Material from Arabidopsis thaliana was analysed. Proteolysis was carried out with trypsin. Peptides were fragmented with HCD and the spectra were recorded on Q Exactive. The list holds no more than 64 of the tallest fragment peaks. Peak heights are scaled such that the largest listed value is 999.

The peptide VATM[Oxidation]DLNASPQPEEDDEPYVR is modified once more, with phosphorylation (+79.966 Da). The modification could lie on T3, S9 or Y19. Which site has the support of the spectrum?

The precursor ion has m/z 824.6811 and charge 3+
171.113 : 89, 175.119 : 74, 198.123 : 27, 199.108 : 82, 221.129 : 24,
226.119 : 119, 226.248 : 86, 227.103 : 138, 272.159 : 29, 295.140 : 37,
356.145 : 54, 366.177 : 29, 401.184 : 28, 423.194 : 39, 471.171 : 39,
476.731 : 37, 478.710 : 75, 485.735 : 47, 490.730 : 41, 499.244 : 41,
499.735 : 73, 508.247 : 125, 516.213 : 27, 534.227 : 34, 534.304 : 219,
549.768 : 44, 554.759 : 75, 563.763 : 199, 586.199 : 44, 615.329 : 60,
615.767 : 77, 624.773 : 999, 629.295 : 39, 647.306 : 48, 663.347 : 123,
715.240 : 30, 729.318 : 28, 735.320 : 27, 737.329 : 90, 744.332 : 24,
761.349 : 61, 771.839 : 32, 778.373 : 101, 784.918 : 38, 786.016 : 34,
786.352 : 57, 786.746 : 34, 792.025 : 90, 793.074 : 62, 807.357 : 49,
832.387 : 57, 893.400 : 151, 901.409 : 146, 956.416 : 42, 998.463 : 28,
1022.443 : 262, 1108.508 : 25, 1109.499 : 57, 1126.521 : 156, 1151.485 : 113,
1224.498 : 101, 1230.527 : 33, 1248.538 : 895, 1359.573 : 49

The modification resides on S9; written in full, VATM[Oxidation]DLNAS[Phospho]PQPEEDDEPYVR. With the modification on S9 there is a fit to b5 at 534.227, b6 at 647.306 and b8 at 832.387; with it on T3 there is not. When tested against y10^2 at 624.773, y8 at 1022.443 and y10 at 1248.538, the placement at S9 holds and the placement at Y19 does not.

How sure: 99%
Annotated peaks:
| m/z | ion |
|---|---|
| 171.11 | b2 |
| 175.12 | y1 |
| 198.12 | PQ-28 internal |
| 199.11 | PE-28 internal |
| 226.12 | PQ internal |
| 227.10 | PE internal |
| 272.16 | b3 |
| 356.15 | PEE internal |
| 401.18 | b4-18 |
| 471.17 | PEED internal |
| 516.21 | b5-18 |
| 534.23 | b5 |
| 534.30 | y4 |
| 586.20 | PEEDD internal |
| 615.77 | y10-18^2 |
| 624.77 | y10^2 |
| 629.30 | b6-18 |
| 647.31 | b6 |
| 663.35 | y5 |
| 715.24 | PEEDDE internal |
| 737.33 | y12^2 |
| 761.35 | b7 |
| 771.84 | y13-98^2 |
| 778.37 | y6 |
| 792.03 | parent-98^3 |
| 807.36 | y14-98^2 |
| 832.39 | b8 |
| 893.40 | y7 |
| 901.41 | b9-98 |
| 998.46 | b10-98 |
| 1022.44 | y8 |
| 1126.52 | b11-98 |
| 1151.49 | y9 |
| 1224.50 | b11 |
| 1230.53 | y10-18 |
| 1248.54 | y10 |
| 1359.57 | y11-17 |